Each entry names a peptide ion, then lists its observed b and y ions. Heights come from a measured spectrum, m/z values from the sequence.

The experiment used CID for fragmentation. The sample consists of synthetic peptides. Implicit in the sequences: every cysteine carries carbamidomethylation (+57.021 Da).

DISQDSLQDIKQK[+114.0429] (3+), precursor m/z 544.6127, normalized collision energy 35
1. 229.118: 6 [b2]
2. 517.309: 2 [y3]
3. 594.815: 3 [y9(2+)]
4. 658.844: 2 [y10(2+)]
5. 702.360: 100 [y11(2+)]
6. 745.420: 1 [y5]

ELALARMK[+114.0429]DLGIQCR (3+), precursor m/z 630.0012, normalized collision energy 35
1. 243.134: 8 [b2]
2. 288.650: 2 [y4(2+)]
3. 314.171: 5 [b3]
4. 317.160: 1 [y5(2+)]
5. 335.150: 7 [y2]
6. 373.703: 32 [y6(2+)]
7. 393.221: 3 [b7(2+)]
8. 427.255: 3 [b4]
9. 431.216: 4 [y7(2+)]
10. 463.208: 36 [y3]
11. 498.292: 4 [b5]
12. 514.289: 6 [b8(2+)]
13. 552.285: 13 [y8(2+)]
14. 571.803: 12 [b9(2+)]
15. 576.292: 23 [y4]
16. 617.805: 27 [y9(2+)]
17. 633.314: 25 [y5]
18. 654.393: 4 [b6]
19. 656.856: 4 [b11(2+)]
20. 695.856: 28 [y10(2+)]
21. 713.398: 9 [b12(2+)]
22. 731.374: 100 [y11(2+)]
23. 746.398: 29 [y6]
24. 777.427: 3 [b13(2+)]
25. 785.434: 7 [b7]
26. 787.916: 44 [y12(2+)]
27. 823.435: 58 [y13(2+)]
28. 857.442: 2 [b14(2+)]
29. 861.425: 28 [y7]
30. 879.977: 4 [y14(2+)]
31. 1142.599: 3 [b9]

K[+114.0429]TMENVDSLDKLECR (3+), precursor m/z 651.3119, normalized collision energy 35
1. 335.150: 16 [y2]
2. 344.193: 8 [b2]
3. 353.189: 12 [y5(2+)]
4. 410.703: 3 [y6(2+)]
5. 464.192: 8 [y3]
6. 467.245: 4 [y7(2+)]
7. 475.233: 4 [b3]
8. 510.761: 43 [y8(2+)]
9. 566.769: 1 [b9(2+)]
10. 568.274: 7 [y9(2+)]
11. 577.276: 18 [y4]
12. 604.276: 3 [b4]
13. 617.808: 4 [y10(2+)]
14. 674.830: 15 [y11(2+)]
15. 688.330: 1 [b11(2+)]
16. 705.371: 8 [y5]
17. 718.319: 2 [b5]
18. 739.351: 22 [y12(2+)]
19. 744.872: 3 [b12(2+)]
20. 804.871: 100 [y13(2+)]
21. 809.393: 15 [b13(2+)]
22. 817.387: 5 [b6]
23. 820.398: 8 [y6]
24. 855.395: 43 [y14(2+)]
25. 932.414: 10 [b7]
26. 933.482: 6 [y7]
27. 1019.446: 2 [b8]
28. 1020.514: 4 [y8]
29. 1132.530: 2 [b9]
30. 1135.541: 2 [y9]
31. 1247.557: 3 [b10]

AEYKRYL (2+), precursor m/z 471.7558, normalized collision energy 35
1. 201.087: 8 [b2]
2. 295.165: 2 [y2]
3. 364.150: 17 [b3]
4. 371.716: 100 [y5(2+)]
5. 406.208: 3 [b6(2+)]
6. 436.237: 4 [y6(2+)]
7. 451.266: 13 [y3]
8. 579.361: 35 [y4]
9. 648.346: 3 [b5]
10. 742.425: 26 [y5]

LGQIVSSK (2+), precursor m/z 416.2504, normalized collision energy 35
1. 147.113: 7 [y1]
2. 171.113: 28 [b2]
3. 234.145: 16 [y2]
4. 299.171: 67 [b3]
5. 321.177: 84 [y3]
6. 331.198: 57 [y6(2+)]
7. 359.708: 6 [y7(2+)]
8. 420.245: 6 [y4]
9. 511.324: 32 [b5]
10. 533.329: 100 [y5]
11. 598.356: 5 [b6]
12. 661.388: 64 [y6]
13. 685.388: 4 [b7]
14. 718.409: 62 [y7]

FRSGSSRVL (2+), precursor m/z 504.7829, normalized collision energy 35
1. 231.170: 1 [y2]
2. 304.177: 8 [b2]
3. 389.701: 40 [b7(2+)]
4. 391.209: 2 [b3]
5. 431.249: 5 [y8(2+)]
6. 439.236: 11 [b8(2+)]
7. 448.230: 100 [b4]
8. 474.303: 2 [y4]
9. 535.262: 2 [b5]
10. 561.336: 2 [y5]
11. 618.357: 8 [y6]
12. 622.294: 3 [b6]
13. 705.389: 36 [y7]
14. 861.490: 2 [y8]

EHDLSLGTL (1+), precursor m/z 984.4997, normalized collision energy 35
1. 382.136: 8 [b3]
2. 403.255: 2 [y4]
3. 490.287: 3 [y5]
4. 495.220: 18 [b4]
5. 582.252: 17 [b5]
6. 603.371: 5 [y6]
7. 695.336: 55 [b6]
8. 718.398: 3 [y7]
9. 752.357: 31 [b7]
10. 853.405: 100 [b8]
11. 855.457: 4 [y8]